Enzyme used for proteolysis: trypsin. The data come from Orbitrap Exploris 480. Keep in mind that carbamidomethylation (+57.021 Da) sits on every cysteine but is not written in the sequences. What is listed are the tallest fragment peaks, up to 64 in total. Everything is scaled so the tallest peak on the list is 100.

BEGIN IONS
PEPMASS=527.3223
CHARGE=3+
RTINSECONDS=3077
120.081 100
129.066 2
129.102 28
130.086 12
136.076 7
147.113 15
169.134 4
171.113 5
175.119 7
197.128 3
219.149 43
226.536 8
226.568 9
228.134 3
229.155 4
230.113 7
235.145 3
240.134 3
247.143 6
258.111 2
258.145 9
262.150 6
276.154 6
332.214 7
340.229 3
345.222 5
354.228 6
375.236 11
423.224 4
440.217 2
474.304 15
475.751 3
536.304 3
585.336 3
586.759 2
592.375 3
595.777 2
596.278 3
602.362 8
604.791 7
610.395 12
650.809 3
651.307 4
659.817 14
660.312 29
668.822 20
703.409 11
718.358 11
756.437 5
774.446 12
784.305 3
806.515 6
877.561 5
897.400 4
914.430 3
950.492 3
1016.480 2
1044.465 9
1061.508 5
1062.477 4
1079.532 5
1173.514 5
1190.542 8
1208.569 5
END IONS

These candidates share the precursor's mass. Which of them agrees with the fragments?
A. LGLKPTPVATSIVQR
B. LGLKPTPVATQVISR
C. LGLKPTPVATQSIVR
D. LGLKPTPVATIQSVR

B. Matched b and y ions per candidate: 10 for A, 13 for B, 11 for C and 10 for D.

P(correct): 99%
Identified fragments: y4 (474.304); y7 (774.446); b6 (610.395); y3 (375.236); y6 (703.409); y5 (602.362); y1 (175.119); b7^2 (354.228); y2 (262.150); b8 (806.515); y7-H2O (756.437); b9 (877.561); b2 (171.113); b7-H2O^2 (345.222); y5-NH3 (585.336); b6-H2O (592.375); y10^2 (536.304)